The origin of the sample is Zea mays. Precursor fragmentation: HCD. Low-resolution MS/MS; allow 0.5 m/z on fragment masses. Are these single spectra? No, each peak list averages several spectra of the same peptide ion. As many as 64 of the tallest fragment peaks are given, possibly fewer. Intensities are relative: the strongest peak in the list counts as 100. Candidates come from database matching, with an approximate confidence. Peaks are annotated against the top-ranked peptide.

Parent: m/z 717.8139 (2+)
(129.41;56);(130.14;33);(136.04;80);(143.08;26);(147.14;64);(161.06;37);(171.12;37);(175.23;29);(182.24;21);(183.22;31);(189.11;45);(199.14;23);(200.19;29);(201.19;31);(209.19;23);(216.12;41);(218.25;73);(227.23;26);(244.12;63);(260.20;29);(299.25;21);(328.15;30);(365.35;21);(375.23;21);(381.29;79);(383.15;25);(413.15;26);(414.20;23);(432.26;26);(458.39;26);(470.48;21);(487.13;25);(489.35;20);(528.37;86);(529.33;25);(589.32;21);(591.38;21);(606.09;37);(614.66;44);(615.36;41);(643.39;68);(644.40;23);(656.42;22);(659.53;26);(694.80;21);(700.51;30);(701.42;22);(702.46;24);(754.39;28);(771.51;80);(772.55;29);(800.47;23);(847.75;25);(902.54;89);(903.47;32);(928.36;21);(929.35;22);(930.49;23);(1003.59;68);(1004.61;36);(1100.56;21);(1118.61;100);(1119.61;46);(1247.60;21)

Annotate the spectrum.
* 136.04 = imm(Y)
* 147.14 = y1
* 161.06 = a2
* 171.12 = b2-H2O
* 189.11 = b2
* 200.19 = y2-H2O
* 218.25 = y2
* 299.25 = b3-H2O
* 381.29 = y3
* 432.26 = b4
* 528.37 = y4
* 529.33 = y4 13C
* 643.39 = y5
* 644.40 = y5 13C
* 754.39 = y6-NH3
* 771.51 = y6
* 772.55 = y6 13C
* 902.54 = y7
* 903.47 = y7 13C
* 1003.59 = y8
* 1004.61 = y8 13C
* 1100.56 = y9-H2O
* 1118.61 = y9
* 1119.61 = y9 13C

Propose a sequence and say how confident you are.
1) TSQDTMQDFYAK: confident

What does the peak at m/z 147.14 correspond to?
The peak at m/z 147.14 is assigned to y1, which represents the last residue (K), charge 1+.

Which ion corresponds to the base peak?
What appears at m/z 1118.61 is y9, namely the last 9 residues (DTMQDFYAK), charge 1+.